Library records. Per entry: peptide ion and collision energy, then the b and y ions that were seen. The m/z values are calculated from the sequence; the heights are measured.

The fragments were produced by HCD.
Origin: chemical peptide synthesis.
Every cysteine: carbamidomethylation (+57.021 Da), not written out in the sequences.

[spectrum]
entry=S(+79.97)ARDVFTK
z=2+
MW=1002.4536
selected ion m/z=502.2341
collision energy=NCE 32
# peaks
mass_to_charge = 147.11, abundance = 1000, assignment = y1
mass_to_charge = 248.16, abundance = 840, assignment = y2
mass_to_charge = 418.73, abundance = 710, assignment = y7++
mass_to_charge = 494.30, abundance = 230, assignment = y4
mass_to_charge = 609.24, abundance = 200, assignment = b5
mass_to_charge = 756.31, abundance = 200, assignment = b6
mass_to_charge = 395.23, abundance = 150, assignment = y3
mass_to_charge = 510.17, abundance = 60, assignment = b4
mass_to_charge = 609.32, abundance = 60, assignment = y5
mass_to_charge = 857.36, abundance = 60, assignment = b7
mass_to_charge = 383.22, abundance = 30, assignment = y6++

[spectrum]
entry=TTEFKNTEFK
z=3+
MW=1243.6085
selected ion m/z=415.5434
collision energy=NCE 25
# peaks
mass_to_charge = 572.29, abundance = 1000, assignment = y9++
mass_to_charge = 521.76, abundance = 626, assignment = y8++
mass_to_charge = 457.24, abundance = 428, assignment = y7++
mass_to_charge = 203.10, abundance = 374, assignment = b2
mass_to_charge = 294.18, abundance = 330, assignment = y2
mass_to_charge = 147.11, abundance = 198, assignment = y1
mass_to_charge = 638.31, abundance = 198, assignment = y5
mass_to_charge = 524.27, abundance = 143, assignment = y4
mass_to_charge = 913.48, abundance = 143, assignment = y7
mass_to_charge = 766.41, abundance = 99, assignment = y6
mass_to_charge = 383.71, abundance = 77, assignment = y6++
mass_to_charge = 423.22, abundance = 33, assignment = y3

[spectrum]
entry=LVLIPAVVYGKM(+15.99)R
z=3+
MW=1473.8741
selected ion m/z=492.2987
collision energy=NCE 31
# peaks
mass_to_charge = 518.78, abundance = 1000, assignment = y9++
mass_to_charge = 213.16, abundance = 210, assignment = b2
mass_to_charge = 575.33, abundance = 173, assignment = y10++
mass_to_charge = 1036.56, abundance = 136, assignment = y9
mass_to_charge = 670.33, abundance = 123, assignment = y5
mass_to_charge = 769.40, abundance = 111, assignment = y6
mass_to_charge = 326.24, abundance = 86, assignment = b3
mass_to_charge = 175.12, abundance = 74, assignment = y1
mass_to_charge = 507.27, abundance = 74, assignment = y4
mass_to_charge = 434.74, abundance = 49, assignment = y7++
mass_to_charge = 868.47, abundance = 49, assignment = y7
mass_to_charge = 470.26, abundance = 37, assignment = y8++
mass_to_charge = 939.51, abundance = 37, assignment = y8
mass_to_charge = 631.87, abundance = 25, assignment = y11++
mass_to_charge = 335.67, abundance = 12, assignment = y5++

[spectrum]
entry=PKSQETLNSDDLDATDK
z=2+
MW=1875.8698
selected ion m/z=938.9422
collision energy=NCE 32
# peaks
mass_to_charge = 226.15, abundance = 1000, assignment = b2
mass_to_charge = 434.22, abundance = 710, assignment = y4
mass_to_charge = 1093.46, abundance = 540, assignment = y10
mass_to_charge = 262.14, abundance = 510, assignment = y2
mass_to_charge = 363.19, abundance = 510, assignment = y3
mass_to_charge = 1651.73, abundance = 450, assignment = y15
mass_to_charge = 979.42, abundance = 390, assignment = y9
mass_to_charge = 1307.60, abundance = 390, assignment = y12
mass_to_charge = 662.34, abundance = 360, assignment = y6
mass_to_charge = 1206.55, abundance = 330, assignment = y11
mass_to_charge = 147.11, abundance = 310, assignment = y1
mass_to_charge = 549.25, abundance = 310, assignment = y5
mass_to_charge = 777.36, abundance = 310, assignment = y7
mass_to_charge = 784.42, abundance = 300, assignment = b7
mass_to_charge = 313.19, abundance = 290, assignment = b3
mass_to_charge = 890.42, abundance = 260, assignment = y16++
mass_to_charge = 570.29, abundance = 240, assignment = b5
mass_to_charge = 1436.64, abundance = 240, assignment = y13
mass_to_charge = 671.34, abundance = 190, assignment = b6
mass_to_charge = 892.39, abundance = 190, assignment = y8
mass_to_charge = 898.46, abundance = 190, assignment = b8
mass_to_charge = 1443.66, abundance = 150, assignment = b13
mass_to_charge = 1215.55, abundance = 140, assignment = b11
mass_to_charge = 722.33, abundance = 130, assignment = b13++
mass_to_charge = 441.25, abundance = 110, assignment = b4
mass_to_charge = 608.28, abundance = 100, assignment = b11++
mass_to_charge = 1514.70, abundance = 90, assignment = b14
mass_to_charge = 1100.52, abundance = 80, assignment = b10
mass_to_charge = 1615.74, abundance = 60, assignment = b15
mass_to_charge = 865.89, abundance = 50, assignment = b16++
mass_to_charge = 1328.63, abundance = 50, assignment = b12
mass_to_charge = 1564.70, abundance = 50, assignment = y14
mass_to_charge = 1730.77, abundance = 50, assignment = b16
mass_to_charge = 654.30, abundance = 40, assignment = y12++
mass_to_charge = 985.49, abundance = 40, assignment = b9
mass_to_charge = 664.82, abundance = 30, assignment = b12++

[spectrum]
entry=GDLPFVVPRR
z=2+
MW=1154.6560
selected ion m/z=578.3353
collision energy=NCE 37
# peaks
mass_to_charge = 435.77, abundance = 1000, assignment = y7++
mass_to_charge = 492.31, abundance = 720, assignment = y8++
mass_to_charge = 175.12, abundance = 530, assignment = y1
mass_to_charge = 870.53, abundance = 280, assignment = y7
mass_to_charge = 428.27, abundance = 220, assignment = y3
mass_to_charge = 773.48, abundance = 190, assignment = y6
mass_to_charge = 626.41, abundance = 160, assignment = y5
mass_to_charge = 527.34, abundance = 120, assignment = y4
mass_to_charge = 286.14, abundance = 70, assignment = b3
mass_to_charge = 387.24, abundance = 60, assignment = y6++
mass_to_charge = 383.19, abundance = 50, assignment = b4
mass_to_charge = 173.06, abundance = 30, assignment = b2
mass_to_charge = 313.71, abundance = 20, assignment = y5++

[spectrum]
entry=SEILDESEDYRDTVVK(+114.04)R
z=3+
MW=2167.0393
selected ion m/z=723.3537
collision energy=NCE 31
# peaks
mass_to_charge = 863.41, abundance = 1000, assignment = y13++
mass_to_charge = 919.95, abundance = 960, assignment = y14++
mass_to_charge = 217.08, abundance = 420, assignment = b2
mass_to_charge = 976.49, abundance = 420, assignment = y15++
mass_to_charge = 805.89, abundance = 320, assignment = y12++
mass_to_charge = 575.82, abundance = 250, assignment = y8++
mass_to_charge = 741.37, abundance = 230, assignment = y11++
mass_to_charge = 330.17, abundance = 180, assignment = b3
mass_to_charge = 633.33, abundance = 50, assignment = y9++
mass_to_charge = 175.12, abundance = 40, assignment = y1
mass_to_charge = 697.85, abundance = 40, assignment = y10++
mass_to_charge = 716.44, abundance = 30, assignment = y5
mass_to_charge = 516.33, abundance = 20, assignment = y3
mass_to_charge = 443.25, abundance = 10, assignment = b4
mass_to_charge = 558.28, abundance = 10, assignment = b5

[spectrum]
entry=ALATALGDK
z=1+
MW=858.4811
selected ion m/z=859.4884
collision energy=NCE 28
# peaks
mass_to_charge = 432.25, abundance = 1000, assignment = y4
mass_to_charge = 428.25, abundance = 790, assignment = b5
mass_to_charge = 319.16, abundance = 610, assignment = y3
mass_to_charge = 503.28, abundance = 590, assignment = y5
mass_to_charge = 604.33, abundance = 580, assignment = y6
mass_to_charge = 675.37, abundance = 500, assignment = y7
mass_to_charge = 357.21, abundance = 330, assignment = b4
mass_to_charge = 541.33, abundance = 290, assignment = b6
mass_to_charge = 713.38, abundance = 200, assignment = b8
mass_to_charge = 256.17, abundance = 150, assignment = b3
mass_to_charge = 185.13, abundance = 110, assignment = b2
mass_to_charge = 262.14, abundance = 90, assignment = y2
mass_to_charge = 598.36, abundance = 90, assignment = b7
mass_to_charge = 788.45, abundance = 60, assignment = y8
mass_to_charge = 147.11, abundance = 50, assignment = y1

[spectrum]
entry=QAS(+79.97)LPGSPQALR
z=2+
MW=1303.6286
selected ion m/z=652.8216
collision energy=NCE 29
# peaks
mass_to_charge = 825.46, abundance = 1000, assignment = y8
mass_to_charge = 413.23, abundance = 320, assignment = y8++
mass_to_charge = 584.35, abundance = 200, assignment = y5
mass_to_charge = 175.12, abundance = 80, assignment = y1
mass_to_charge = 728.40, abundance = 80, assignment = y7
mass_to_charge = 200.10, abundance = 60, assignment = b2
mass_to_charge = 938.54, abundance = 60, assignment = y9
mass_to_charge = 367.10, abundance = 50, assignment = b3
mass_to_charge = 671.38, abundance = 40, assignment = y6
mass_to_charge = 1105.54, abundance = 30, assignment = y10
mass_to_charge = 359.24, abundance = 20, assignment = y3
mass_to_charge = 469.77, abundance = 20, assignment = y9++
mass_to_charge = 288.20, abundance = 10, assignment = y2

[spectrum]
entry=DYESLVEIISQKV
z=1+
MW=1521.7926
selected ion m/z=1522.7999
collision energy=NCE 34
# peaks
mass_to_charge = 836.37, abundance = 1000, assignment = b7
mass_to_charge = 707.32, abundance = 910, assignment = b6
mass_to_charge = 608.26, abundance = 720, assignment = b5
mass_to_charge = 461.27, abundance = 590, assignment = y4
mass_to_charge = 574.36, abundance = 580, assignment = y5
mass_to_charge = 495.17, abundance = 480, assignment = b4
mass_to_charge = 949.45, abundance = 410, assignment = b8
mass_to_charge = 408.14, abundance = 380, assignment = b3
mass_to_charge = 246.18, abundance = 350, assignment = y2
mass_to_charge = 816.48, abundance = 320, assignment = y7
mass_to_charge = 687.44, abundance = 290, assignment = y6
mass_to_charge = 279.10, abundance = 220, assignment = b2
mass_to_charge = 915.55, abundance = 100, assignment = y8
mass_to_charge = 374.24, abundance = 90, assignment = y3